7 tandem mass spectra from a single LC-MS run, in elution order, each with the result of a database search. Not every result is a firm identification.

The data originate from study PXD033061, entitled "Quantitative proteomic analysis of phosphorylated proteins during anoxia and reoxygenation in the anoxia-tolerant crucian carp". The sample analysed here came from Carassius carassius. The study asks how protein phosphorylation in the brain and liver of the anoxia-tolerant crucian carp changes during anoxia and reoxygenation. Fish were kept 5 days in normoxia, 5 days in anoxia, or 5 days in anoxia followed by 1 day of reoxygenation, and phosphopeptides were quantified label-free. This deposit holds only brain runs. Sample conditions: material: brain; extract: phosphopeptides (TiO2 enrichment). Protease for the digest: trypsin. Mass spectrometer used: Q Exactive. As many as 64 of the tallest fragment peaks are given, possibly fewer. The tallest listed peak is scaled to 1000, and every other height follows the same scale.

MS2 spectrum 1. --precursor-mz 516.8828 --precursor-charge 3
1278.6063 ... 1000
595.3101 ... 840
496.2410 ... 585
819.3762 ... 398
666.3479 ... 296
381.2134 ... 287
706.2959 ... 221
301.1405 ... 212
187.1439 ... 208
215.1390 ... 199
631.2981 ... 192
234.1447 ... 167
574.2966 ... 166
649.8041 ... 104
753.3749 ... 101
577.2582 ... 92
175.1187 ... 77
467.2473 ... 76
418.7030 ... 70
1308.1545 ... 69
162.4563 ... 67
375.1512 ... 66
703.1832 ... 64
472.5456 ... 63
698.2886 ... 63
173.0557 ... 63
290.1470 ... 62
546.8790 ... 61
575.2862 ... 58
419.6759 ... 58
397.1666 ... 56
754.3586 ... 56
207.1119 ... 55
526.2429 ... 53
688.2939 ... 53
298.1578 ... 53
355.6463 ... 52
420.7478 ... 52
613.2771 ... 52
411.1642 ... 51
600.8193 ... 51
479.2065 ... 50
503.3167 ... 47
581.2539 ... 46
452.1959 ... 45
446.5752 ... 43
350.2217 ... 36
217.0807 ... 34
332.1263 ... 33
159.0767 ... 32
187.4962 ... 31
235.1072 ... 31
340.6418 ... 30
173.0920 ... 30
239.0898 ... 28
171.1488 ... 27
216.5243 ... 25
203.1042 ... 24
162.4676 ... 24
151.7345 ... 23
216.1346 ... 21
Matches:
1. GDGS[+79.9663]RENSAVDFSK (near certain, 98%)
Theoretical neutral mass: 1547.6253 Da
Peak annotations: y2 = 234.1447 | y3 = 381.2134 | y4 = 496.2410 | y5 = 595.3101 | y5 2+ = 298.1578 | y6 = 666.3479 | y7 = 753.3749 | b2 = 173.0557 | y2-H2O = 216.1346 | y12-H3PO4 = 1278.6063 | b7-H3PO4 = 698.2886 | int. SA = 159.0767 | int. FS-CO = 207.1119 | int. FS = 235.1072

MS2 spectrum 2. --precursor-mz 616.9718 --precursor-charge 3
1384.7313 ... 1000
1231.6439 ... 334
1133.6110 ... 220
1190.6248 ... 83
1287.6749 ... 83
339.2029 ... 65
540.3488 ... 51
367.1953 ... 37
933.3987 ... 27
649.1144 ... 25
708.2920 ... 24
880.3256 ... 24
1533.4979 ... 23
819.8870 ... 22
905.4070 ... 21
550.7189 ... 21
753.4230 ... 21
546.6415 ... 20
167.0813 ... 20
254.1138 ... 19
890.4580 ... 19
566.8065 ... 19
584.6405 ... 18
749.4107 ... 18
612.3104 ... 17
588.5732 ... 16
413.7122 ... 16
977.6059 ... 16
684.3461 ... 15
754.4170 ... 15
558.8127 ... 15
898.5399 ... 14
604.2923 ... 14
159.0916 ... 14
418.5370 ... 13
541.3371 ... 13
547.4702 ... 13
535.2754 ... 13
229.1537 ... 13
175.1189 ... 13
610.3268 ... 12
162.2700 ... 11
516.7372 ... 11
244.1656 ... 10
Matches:
1. SS[+79.9663]PLPPPPTERPPPSGR (likely, 65%)
2. S[+79.9663]SPLPPPPTERPPPSGR (long shot, 25%)
Peak annotations (first sequence): y1 = 175.1189 | y6 = 610.3268 | y11 = 1190.6248 | y12 = 1287.6749 | y13 = 1384.7313 | y14 2+ = 749.4107 | b3-H3PO4 = 254.1138 | b4-H3PO4 = 367.1953

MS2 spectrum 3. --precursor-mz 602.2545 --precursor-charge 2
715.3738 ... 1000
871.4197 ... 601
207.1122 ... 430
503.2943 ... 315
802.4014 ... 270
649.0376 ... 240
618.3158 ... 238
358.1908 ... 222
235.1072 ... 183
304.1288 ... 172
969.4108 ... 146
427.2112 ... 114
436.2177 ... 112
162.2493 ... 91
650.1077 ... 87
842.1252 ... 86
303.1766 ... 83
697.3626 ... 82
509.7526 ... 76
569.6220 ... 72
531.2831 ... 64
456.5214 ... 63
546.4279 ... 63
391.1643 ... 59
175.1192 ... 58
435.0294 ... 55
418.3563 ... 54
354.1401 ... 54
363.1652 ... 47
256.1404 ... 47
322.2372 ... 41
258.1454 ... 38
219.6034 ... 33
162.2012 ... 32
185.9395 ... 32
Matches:
1. SFS[+79.9663]SPDSLQR (very likely, 95%)
2. SFSS[+79.9663]PDSLQR (long shot, 5%)
Theoretical neutral mass: 1202.4969 Da
Peak annotations (first sequence): y1 = 175.1192 | y2 = 303.1766 | y4 = 503.2943 | y5 = 618.3158 | y6 = 715.3738 | y6 2+ = 358.1908 | y7 = 802.4014 | y8 = 969.4108 | b2 = 235.1072 | y6-H2O = 697.3626 | y8-H3PO4 = 871.4197 | y8-H3PO4 2+ = 436.2177 | y9-H3PO4 2+ = 509.7526 | b3-H3PO4 = 304.1288 | b4-H3PO4 = 391.1643 | a2 = 207.1122

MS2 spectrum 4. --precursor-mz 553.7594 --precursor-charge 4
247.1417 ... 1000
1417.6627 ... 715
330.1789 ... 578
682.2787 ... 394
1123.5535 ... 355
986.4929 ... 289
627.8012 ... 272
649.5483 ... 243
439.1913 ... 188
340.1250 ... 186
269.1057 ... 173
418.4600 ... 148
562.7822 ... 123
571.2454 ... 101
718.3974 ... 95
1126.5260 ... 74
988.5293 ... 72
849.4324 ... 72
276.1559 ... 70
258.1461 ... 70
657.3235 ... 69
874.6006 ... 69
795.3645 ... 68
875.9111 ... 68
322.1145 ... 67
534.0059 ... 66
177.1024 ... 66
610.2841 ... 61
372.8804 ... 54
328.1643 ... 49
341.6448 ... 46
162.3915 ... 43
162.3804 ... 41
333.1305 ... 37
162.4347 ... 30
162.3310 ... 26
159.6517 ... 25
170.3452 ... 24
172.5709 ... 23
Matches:
1. DSHVDQLYMHHMETLVEK (near certain, 99%)
Theoretical neutral mass: 2211.0089 Da
Peak annotations: y2 = 276.1559 | y6 = 718.3974 | y7 = 849.4324 | y8 = 986.4929 | y9 = 1123.5535 | y10 2+ = 627.8012 | y11 = 1417.6627 | b3 = 340.1250 | b4 = 439.1913 | b6 = 682.2787 | b6 2+ = 341.6448 | b7 = 795.3645 | y2-H2O = 258.1461 | b3-H2O = 322.1145 | b6-NH3 2+ = 333.1305 | int. MH = 269.1057

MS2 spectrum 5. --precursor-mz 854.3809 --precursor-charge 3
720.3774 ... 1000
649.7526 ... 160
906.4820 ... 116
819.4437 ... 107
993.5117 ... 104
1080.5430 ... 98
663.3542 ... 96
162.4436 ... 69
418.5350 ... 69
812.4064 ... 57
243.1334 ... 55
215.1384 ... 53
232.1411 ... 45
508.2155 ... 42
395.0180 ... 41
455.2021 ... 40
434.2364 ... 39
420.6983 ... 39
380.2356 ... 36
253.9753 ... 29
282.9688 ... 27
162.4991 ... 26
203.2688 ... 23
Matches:
1. ELVGS[+79.9663]GPGSGGGAGSSGSSSSVGGNFIGR (long shot, 20%)
2. ELVGSGPGSGGGAGSS[+79.9663]GSSSSVGGNFIGR (long shot, 20%)
3. ELVGSGPGSGGGAGS[+79.9663]SGSSSSVGGNFIGR (long shot, 20%)
4. ELVGSGPGS[+79.9663]GGGAGSSGSSSSVGGNFIGR (long shot, 15%)
Peak annotations (first sequence): y2 = 232.1411 | y6 = 663.3542 | y7 = 720.3774 | y8 = 819.4437 | y9 = 906.4820 | y10 = 993.5117 | y11 = 1080.5430 | b2 = 243.1334 | a2 = 215.1384

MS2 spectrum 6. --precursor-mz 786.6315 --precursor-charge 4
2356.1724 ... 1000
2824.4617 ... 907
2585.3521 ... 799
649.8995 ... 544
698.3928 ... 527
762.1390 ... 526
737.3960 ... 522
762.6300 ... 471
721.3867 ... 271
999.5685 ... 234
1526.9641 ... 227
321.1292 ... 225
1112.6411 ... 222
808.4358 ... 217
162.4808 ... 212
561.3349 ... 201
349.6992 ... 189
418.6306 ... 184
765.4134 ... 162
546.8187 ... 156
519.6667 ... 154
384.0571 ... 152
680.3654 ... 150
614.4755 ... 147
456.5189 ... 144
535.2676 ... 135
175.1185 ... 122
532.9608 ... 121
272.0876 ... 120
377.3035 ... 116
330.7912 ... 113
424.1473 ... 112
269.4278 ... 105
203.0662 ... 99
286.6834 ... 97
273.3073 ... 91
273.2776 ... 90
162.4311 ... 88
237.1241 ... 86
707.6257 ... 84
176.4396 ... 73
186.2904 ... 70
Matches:
1. SDS[+79.9663]STYELDTIKQHQAFLTSLHSSVLR (long shot, 30%)
2. SDSS[+79.9663]TYELDTIKQHQAFLTSLHSSVLR (long shot, 20%)
3. SDSSTY[+79.9663]ELDTIKQHQAFLTSLHSSVLR (long shot, 20%)
4. SDSST[+79.9663]YELDTIKQHQAFLTSLHSSVLR (long shot, 10%)
Peak annotations (first sequence): y1 = 175.1185 | y5 = 561.3349 | y6 = 698.3928 | y6 2+ = 349.6992 | y9 = 999.5685 | y10 = 1112.6411 | y20 3+ = 765.4134 | y21 3+ = 808.4358 | b2 = 203.0662 | y13-NH3 2+ = 721.3867 | b3-H3PO4 = 272.0876 | precursor-H3PO4 4+ = 762.1390

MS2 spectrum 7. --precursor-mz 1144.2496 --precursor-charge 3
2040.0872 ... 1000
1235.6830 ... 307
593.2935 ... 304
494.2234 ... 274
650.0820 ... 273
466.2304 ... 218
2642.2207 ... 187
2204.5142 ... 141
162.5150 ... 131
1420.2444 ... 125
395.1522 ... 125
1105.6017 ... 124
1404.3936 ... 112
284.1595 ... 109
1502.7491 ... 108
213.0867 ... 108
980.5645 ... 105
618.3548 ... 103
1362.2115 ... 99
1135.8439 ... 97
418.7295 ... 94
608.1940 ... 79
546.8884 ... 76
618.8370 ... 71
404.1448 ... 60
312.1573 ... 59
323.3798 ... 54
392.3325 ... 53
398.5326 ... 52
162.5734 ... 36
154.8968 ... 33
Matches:
1. [-17.0265]-QAPDVVLDTLEPLKNPVS[+79.9663]SEPASPLHTIMIR (long shot, 25%)
2. [-17.0265]-QAPDVVLDTLEPLKNPVSS[+79.9663]EPASPLHTIMIR (long shot, 25%)
3. [-17.0265]-QAPDVVLDT[+79.9663]LEPLKNPVSSEPASPLHTIMIR (long shot, 5%)
Peak annotations (first sequence): y8 = 980.5645 | y11 = 1235.6830 | y11 2+ = 618.3548 | b4 = 395.1522 | b5 = 494.2234 | b6 = 593.2935 | a5 = 466.2304